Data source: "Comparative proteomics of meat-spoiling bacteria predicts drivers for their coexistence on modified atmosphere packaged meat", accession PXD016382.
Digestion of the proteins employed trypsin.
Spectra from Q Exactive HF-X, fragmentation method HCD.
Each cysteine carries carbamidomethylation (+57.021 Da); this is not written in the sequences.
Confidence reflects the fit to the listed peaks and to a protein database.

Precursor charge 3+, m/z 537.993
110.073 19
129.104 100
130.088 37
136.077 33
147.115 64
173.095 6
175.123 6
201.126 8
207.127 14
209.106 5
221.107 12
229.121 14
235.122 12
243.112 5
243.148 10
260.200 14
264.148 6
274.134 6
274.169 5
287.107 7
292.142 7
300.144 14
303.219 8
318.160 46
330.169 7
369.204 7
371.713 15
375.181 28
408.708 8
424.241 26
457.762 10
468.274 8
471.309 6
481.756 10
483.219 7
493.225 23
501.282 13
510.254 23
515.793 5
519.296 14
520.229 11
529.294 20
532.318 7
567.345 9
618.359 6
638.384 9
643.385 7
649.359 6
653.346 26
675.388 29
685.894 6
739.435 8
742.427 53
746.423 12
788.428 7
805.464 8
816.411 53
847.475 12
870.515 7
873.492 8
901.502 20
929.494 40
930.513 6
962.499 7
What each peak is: 147.115 y1 +K; 260.200 y2 +I; 371.713 y7++; 870.515 y8 +K; 685.894 y13++; 643.385 b6; 129.104 y1-H2O; 130.088 y1-NH3; 264.148 b5-NH3++; 532.318 precursor-NH3+++
First choice: KLNSTVVKPANEAIK
Est. probability: 99%
PTMs: none; Calculated monoisotopic mass: 1610.9356 Da; Backbone bonds with an ion: 6 of 14; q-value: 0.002; Protein's organism: Carnobacterium divergens; Neutral mass: 1610.957 Da; Peptide ends: one end was not made by the enzyme; Residues the ladder does not order: K1-L2, N3-V6, P9-A13